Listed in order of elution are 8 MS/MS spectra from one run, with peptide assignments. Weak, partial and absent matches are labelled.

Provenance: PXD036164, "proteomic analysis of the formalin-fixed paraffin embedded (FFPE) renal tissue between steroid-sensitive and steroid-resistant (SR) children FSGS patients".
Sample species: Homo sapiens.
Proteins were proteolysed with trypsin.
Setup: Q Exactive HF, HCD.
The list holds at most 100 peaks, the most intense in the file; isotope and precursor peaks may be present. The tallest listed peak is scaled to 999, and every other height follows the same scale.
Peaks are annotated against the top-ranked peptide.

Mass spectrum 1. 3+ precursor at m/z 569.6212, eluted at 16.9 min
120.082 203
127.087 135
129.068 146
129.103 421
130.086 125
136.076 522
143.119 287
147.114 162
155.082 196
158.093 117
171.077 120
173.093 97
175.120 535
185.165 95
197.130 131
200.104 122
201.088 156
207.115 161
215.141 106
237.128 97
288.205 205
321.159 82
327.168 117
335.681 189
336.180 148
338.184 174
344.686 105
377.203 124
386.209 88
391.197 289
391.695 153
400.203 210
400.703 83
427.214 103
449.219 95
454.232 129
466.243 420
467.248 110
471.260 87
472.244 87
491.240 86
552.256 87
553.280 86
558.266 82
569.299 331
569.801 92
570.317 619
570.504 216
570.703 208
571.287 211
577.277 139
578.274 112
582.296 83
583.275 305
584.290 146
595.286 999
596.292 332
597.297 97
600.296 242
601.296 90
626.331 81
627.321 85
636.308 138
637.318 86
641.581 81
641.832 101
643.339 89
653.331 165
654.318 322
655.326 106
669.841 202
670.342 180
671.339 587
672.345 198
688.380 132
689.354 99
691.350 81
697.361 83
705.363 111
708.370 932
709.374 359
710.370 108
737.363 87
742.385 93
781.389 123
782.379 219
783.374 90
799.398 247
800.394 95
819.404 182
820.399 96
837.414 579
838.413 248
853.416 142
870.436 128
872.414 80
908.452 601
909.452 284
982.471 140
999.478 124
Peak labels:
136.08 Y immonium
158.09 y1-NH3
173.09 EA-CO internal
175.12 y1
200.10 b2
201.09 EA internal
321.16 y2-NH3
327.17 b6-H2O++
338.18 y2
391.20 b7-H2O++
400.20 b7++
400.70 b7++ isotope
449.22 y3-NH3
454.23 b4-NH3
466.24 y3
467.25 y3 isotope
471.26 b4
472.24 AK(+14.02)EE internal
491.24 b9-H2O++
577.28 y4-H2O
582.30 b5-H2O
583.28 b5-NH3
595.29 y4
596.29 y4 isotope
597.30 y4 2nd isotope
600.30 b5
601.30 b5 isotope
653.33 b6-H2O
654.32 b6-NH3
655.33 b6-NH3 isotope
671.34 b6
672.35 b6 isotope
691.35 y5-NH3
708.37 y5
709.37 y5 isotope
781.39 b7-H2O
782.38 b7-NH3
799.40 b7
819.40 y6-H2O
837.41 y6
838.41 y6 isotope
853.42 b8-NH3
870.44 b8
908.45 y7
909.45 y7 isotope
999.48 b9
Peptide: QAK(+14.02)EEAQAEIEQYR, probability 0.65 or QAKE(+14.02)EAQAEIEQYR, probability 0.25
Too few site-determining ions to place the modification firmly.

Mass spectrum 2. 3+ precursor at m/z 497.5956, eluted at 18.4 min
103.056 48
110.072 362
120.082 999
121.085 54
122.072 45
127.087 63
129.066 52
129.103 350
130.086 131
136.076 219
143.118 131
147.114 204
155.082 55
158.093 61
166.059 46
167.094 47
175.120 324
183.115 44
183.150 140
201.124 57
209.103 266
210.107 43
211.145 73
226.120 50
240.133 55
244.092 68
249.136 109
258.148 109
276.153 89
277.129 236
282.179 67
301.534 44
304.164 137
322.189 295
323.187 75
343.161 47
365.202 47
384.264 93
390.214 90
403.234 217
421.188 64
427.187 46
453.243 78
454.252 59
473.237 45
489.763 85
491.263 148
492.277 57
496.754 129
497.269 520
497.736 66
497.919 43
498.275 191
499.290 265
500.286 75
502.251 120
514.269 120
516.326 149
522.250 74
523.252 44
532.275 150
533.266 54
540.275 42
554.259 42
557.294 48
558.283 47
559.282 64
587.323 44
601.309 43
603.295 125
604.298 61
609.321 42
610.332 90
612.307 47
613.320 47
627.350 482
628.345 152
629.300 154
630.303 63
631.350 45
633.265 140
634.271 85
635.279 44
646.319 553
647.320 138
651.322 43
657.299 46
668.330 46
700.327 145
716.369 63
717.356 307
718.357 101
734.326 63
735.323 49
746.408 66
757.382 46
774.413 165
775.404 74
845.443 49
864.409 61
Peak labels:
120.08 F immonium
121.09 F immonium isotope
127.09 b2-H2O++
158.09 y1-NH3
175.12 y1
244.09 DQ internal
304.16 y2
343.16 NEV internal
384.26 b3
403.23 y3
499.29 b4
514.27 y4-H2O
532.28 y4
554.26 y9++
627.35 b5
629.30 y5-NH3
630.30 y5-NH3 isotope
646.32 y5
647.32 y5 isotope
700.33 y6-NH3
717.36 y6
718.36 y6 isotope
757.38 b6-NH3
774.41 b6
Peptide: K(+14.02)QIDQFANEVER, probability 0.45 or KQID(+14.02)QFANEVER, probability 0.20
Too few site-determining ions to place the modification firmly.

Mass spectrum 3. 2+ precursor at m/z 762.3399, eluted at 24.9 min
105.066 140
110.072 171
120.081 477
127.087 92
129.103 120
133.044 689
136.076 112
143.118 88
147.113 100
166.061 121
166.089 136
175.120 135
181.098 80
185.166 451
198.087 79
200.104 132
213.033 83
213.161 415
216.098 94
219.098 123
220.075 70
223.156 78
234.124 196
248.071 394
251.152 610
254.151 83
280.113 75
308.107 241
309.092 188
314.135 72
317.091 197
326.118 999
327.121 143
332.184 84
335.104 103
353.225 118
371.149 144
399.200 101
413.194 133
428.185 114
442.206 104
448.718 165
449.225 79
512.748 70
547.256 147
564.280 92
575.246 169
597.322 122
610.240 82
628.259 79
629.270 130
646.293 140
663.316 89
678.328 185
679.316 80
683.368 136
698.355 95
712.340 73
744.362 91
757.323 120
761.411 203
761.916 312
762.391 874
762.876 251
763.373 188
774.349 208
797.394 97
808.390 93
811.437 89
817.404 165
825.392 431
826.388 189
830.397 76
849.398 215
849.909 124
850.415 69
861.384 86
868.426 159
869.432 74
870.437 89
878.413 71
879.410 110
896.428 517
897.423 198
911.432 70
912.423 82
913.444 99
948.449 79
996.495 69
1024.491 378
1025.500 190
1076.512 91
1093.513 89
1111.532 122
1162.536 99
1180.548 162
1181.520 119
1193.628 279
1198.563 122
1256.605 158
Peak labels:
110.07 H immonium
120.08 F immonium
133.04 C(cam) immonium
166.09 y1
223.16 a2
251.15 b2
308.11 y2-H2O
314.14 PTD internal
317.09 SSC(+57.02)-H2O internal
326.12 y2
327.12 y2 isotope
335.10 SSC(+57.02) internal
448.72 b8++
512.75 b9++
547.26 b10-H2O++
564.28 b5
575.25 PTDNF internal
678.33 b6
797.39 a7
825.39 b7
826.39 b7 isotope
878.41 b8-H2O
879.41 b8-NH3
896.43 b8
996.50 a9
1024.49 b9
1025.50 b9 isotope
1093.51 b10-H2O
1111.53 b10
1180.55 b11-H2O
1181.52 b11-NH3
1198.56 b11
Peptide: LHPTDNFAQSSC(+57.02)F, probability 0.99
Matched intensity: 43%
Residues whose order the peaks leave open: L1-H2, P3-D5

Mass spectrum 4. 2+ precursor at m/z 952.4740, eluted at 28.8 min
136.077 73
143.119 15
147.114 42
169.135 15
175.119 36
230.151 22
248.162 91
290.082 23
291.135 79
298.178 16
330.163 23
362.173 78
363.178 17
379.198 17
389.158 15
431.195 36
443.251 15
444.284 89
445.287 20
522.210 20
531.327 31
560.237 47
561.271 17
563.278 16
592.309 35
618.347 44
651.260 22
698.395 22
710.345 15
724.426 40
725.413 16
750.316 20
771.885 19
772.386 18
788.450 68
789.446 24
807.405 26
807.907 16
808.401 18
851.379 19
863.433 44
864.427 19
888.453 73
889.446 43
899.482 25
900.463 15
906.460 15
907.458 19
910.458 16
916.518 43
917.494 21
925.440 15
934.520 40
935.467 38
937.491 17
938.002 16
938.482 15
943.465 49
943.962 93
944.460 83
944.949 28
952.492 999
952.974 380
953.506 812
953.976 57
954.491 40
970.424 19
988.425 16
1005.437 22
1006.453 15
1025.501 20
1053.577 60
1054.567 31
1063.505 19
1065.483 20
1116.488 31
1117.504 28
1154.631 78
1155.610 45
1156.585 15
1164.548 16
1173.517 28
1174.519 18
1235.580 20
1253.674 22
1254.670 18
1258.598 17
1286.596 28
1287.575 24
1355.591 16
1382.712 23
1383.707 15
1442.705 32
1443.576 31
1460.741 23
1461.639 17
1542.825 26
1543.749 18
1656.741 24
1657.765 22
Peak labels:
136.08 Y immonium
147.11 y1
230.15 y2-H2O
248.16 y2
290.08 C(+57.02)E internal
291.14 b2
298.18 PVT internal
362.17 b3
363.18 b3 isotope
444.28 y4
445.29 y4 isotope
522.21 b4
618.35 y6
750.32 b6
771.89 y14++
772.39 y14++ isotope
788.45 y8
807.41 y15++
807.91 y15++ isotope
851.38 b7
899.48 y9-NH3
916.52 y9
943.47 precursor-H2O++
943.96 precursor-NH3++
944.46 precursor-NH3++ isotope
970.42 b8-H2O
988.43 b8
1053.58 y10
1116.49 b9
1154.63 y11
1173.52 b10
1174.52 b10 isotope
1253.67 y12
1254.67 y12 isotope
1258.60 a11
1286.60 b11
1355.59 b12-H2O
1382.71 y13
1383.71 y13 isotope
Peptide: (+27.99)-VYAC(+57.02)EVTHQGLSSPVTK, probability 0.75

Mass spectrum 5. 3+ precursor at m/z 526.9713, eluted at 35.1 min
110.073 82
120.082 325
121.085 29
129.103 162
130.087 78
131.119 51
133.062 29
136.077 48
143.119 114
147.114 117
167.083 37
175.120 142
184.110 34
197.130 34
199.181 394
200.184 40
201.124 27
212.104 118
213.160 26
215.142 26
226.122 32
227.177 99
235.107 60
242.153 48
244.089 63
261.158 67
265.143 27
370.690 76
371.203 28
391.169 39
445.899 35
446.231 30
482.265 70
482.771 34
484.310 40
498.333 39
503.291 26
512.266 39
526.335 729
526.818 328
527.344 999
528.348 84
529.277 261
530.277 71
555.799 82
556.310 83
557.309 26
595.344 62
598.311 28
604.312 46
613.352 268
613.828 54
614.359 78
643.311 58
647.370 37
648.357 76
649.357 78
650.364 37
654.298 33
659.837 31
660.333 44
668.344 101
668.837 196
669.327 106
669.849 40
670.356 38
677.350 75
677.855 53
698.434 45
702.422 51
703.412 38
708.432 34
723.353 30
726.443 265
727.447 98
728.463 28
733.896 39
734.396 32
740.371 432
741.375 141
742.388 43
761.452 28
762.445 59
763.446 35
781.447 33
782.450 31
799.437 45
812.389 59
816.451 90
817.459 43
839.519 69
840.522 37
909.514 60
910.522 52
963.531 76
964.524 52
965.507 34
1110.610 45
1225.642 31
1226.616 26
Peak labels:
175.12 y1
215.14 a2
265.14 y4++
370.69 y6++
498.33 b4
529.28 y4
530.28 y4 isotope
595.34 b5-H2O
613.35 b5
614.36 b5 isotope
643.31 y5
708.43 b6-H2O
723.35 y6-NH3
726.44 b6
727.45 b6 isotope
740.37 y6
741.38 y6 isotope
839.52 b7
840.52 b7 isotope
Peptide: ELK(+14.02)IDIIPNPQER, probability 0.70 or ELKID(+14.02)IIPNPQER, probability 0.10 or E(+14.02)LKIDIIPNPQER, probability 0.05
Too few site-determining ions to place the modification firmly.

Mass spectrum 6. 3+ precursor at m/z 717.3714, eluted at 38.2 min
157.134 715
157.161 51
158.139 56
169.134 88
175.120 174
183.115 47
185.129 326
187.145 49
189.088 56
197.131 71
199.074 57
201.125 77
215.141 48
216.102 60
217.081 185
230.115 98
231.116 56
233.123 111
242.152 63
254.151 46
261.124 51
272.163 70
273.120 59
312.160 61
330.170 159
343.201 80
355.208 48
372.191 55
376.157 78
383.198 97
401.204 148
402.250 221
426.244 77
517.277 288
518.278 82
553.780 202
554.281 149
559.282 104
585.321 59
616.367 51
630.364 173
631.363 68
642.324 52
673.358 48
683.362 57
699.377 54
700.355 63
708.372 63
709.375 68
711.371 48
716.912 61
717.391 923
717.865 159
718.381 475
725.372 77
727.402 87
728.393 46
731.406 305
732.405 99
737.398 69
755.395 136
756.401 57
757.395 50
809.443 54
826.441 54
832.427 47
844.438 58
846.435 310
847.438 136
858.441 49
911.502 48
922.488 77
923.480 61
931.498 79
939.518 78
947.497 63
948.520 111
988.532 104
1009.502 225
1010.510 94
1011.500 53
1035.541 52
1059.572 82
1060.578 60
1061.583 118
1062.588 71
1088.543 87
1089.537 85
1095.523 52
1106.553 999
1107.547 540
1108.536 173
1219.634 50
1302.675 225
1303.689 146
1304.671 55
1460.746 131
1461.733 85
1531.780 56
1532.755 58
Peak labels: no ion series assigned
Peptide: no confident match

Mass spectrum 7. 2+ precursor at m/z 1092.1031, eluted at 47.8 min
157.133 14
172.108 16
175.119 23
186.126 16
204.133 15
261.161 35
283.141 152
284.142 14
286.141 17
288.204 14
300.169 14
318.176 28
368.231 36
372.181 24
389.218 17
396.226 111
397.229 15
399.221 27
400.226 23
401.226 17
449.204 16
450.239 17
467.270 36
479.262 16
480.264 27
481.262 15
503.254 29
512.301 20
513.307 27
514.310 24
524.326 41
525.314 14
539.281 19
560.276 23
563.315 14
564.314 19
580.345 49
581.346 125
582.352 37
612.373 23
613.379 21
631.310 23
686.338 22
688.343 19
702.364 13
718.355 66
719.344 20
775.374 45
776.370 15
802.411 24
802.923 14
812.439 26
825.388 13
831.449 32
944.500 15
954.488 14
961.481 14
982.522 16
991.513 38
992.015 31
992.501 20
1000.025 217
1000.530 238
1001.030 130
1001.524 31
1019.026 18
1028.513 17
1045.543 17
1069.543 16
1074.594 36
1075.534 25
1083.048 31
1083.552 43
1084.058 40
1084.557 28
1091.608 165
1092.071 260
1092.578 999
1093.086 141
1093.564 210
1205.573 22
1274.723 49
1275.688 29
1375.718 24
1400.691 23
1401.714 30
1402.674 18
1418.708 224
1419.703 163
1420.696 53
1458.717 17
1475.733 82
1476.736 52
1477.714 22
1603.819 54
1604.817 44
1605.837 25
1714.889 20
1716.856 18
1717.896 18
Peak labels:
157.13 a2
204.13 y2
261.16 y3
372.18 y4-NH3
389.22 y4
450.24 b5-NH3
467.27 b5
503.25 y5
563.32 b6-NH3
580.35 b6
631.31 y6
718.36 y7
802.41 y14++
944.50 y9
991.51 y18-NH3++
992.02 y18-NH3++ isotope
1000.03 y18++
1000.53 y18++ isotope
1001.03 y18++ 2nd isotope
1001.52 y18++ 3rd isotope
1019.03 b19++
1028.51 y10-NH3
1045.54 y10
1458.72 y13-NH3
1475.73 y13
1476.74 y13 isotope
1603.82 y14
1604.82 y14 isotope
Peptide: ALPGQLKPFE(+57.02)TLLSQNQGGK, probability 0.50 or ALPGQLK(+57.02)PFETLLSQNQGGK, probability 0.20
Too few site-determining ions to place the modification firmly.

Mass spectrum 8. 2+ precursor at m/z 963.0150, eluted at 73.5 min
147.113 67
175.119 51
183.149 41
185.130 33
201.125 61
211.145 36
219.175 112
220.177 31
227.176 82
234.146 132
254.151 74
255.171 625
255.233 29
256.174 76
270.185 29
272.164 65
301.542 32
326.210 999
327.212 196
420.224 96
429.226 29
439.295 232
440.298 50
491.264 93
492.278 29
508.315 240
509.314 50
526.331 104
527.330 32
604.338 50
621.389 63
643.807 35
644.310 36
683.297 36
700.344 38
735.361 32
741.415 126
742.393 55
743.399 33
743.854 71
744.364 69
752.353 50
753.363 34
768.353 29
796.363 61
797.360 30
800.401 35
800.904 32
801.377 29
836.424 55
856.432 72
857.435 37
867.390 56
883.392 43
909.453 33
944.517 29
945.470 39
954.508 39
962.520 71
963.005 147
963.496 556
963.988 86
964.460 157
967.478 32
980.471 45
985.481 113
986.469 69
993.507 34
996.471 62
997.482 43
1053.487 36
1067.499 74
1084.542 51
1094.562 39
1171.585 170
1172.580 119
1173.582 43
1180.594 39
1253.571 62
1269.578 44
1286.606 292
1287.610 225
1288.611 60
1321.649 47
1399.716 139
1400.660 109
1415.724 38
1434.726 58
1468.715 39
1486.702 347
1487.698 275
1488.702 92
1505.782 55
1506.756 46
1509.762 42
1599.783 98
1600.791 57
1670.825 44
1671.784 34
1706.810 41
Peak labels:
147.11 y1
185.13 IA internal
201.13 LS internal
227.18 a2
234.15 y2
255.17 b2
256.17 b2 isotope
326.21 b3
327.21 b3 isotope
420.22 y3
439.30 b4
440.30 b4 isotope
491.26 y4
508.32 b5-H2O
509.31 b5-H2O isotope
526.33 b5
527.33 b5 isotope
604.34 y5
621.39 b6-H2O
643.81 y11++
644.31 y11++ isotope
700.34 y12++
735.36 y13-NH3++
741.42 y6
743.85 y13++
800.40 y14++
800.90 y14++ isotope
856.43 y7
857.44 y7 isotope
954.51 precursor-NH3++
963.01 precursor++
967.48 y8-H2O
985.48 y8
1067.50 y9-NH3
1084.54 y9
1171.59 y10
1172.58 y10 isotope
1173.58 y10 2nd isotope
1269.58 y11-NH3
1286.61 y11
1287.61 y11 isotope
1288.61 y11 2nd isotope
1321.65 b12
1434.73 b13
1468.72 y13-H2O
1486.70 y13
1487.70 y13 isotope
1488.70 y13 2nd isotope
1505.78 b14
1599.78 y14
1600.79 y14 isotope
1670.83 y15
Peptide: (+27.99)-LIALSIDSVEDHLAWSK, probability 0.85
Matched intensity: 68%
Residues whose order the peaks leave open: L1-I2